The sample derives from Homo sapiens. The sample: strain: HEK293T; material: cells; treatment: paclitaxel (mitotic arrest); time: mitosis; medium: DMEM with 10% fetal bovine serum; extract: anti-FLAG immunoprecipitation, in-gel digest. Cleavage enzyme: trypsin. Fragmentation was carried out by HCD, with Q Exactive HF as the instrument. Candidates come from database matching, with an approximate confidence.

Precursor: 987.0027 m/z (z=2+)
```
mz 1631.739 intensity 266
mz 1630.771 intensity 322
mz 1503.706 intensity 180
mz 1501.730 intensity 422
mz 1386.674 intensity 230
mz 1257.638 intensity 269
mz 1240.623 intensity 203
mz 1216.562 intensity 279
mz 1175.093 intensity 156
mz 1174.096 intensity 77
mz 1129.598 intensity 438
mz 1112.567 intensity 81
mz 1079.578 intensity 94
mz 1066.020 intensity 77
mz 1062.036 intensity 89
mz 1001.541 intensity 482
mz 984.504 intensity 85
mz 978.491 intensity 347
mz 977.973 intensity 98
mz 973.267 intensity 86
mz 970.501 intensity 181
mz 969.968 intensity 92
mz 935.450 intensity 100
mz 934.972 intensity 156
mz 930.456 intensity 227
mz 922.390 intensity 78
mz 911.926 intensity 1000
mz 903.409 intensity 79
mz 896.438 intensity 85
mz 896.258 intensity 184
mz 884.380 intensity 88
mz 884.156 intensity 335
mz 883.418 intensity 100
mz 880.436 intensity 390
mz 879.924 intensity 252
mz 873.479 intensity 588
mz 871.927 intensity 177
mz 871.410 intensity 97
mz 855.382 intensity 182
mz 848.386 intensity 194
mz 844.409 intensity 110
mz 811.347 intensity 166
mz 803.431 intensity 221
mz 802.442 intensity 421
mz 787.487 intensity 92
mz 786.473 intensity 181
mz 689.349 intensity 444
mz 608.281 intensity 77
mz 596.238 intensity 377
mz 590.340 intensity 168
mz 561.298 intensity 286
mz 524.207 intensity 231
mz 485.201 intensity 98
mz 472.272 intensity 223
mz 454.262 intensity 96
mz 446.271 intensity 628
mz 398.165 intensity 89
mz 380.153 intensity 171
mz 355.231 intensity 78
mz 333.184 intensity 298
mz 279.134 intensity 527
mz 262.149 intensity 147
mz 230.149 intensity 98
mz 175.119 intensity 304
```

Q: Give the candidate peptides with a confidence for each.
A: LTKEDEQQQALQDIASR
Estimated probability: 99%

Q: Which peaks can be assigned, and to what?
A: y1 (175.119); internal TK (230.149); y2 (262.149); y3 (333.184); y4 (446.271); b4-H2O (454.262); b4 (472.272); y5 (561.298); y6 (689.349); y7 (802.442); b7 (844.409); y15-NH3++ (871.410); y8 (873.479); y15++ (879.924); y16++ (930.456); p-NH3++ (978.491); y9-NH3 (984.504); y9 (1001.541); y10-NH3 (1112.567); y10 (1129.598); y11-NH3 (1240.623); y11 (1257.638); y12 (1386.674); y13 (1501.730); y14 (1630.771)

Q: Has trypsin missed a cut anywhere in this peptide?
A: Total missed: 1 (after K3).

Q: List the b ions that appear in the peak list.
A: b4 and b7.

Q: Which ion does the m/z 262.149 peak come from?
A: At m/z 262.149 the ion is y2, which denotes the last 2 residues (SR), charge 1+.

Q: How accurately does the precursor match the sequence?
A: The computed m/z is 987.0004; the error is therefore +2.4 ppm.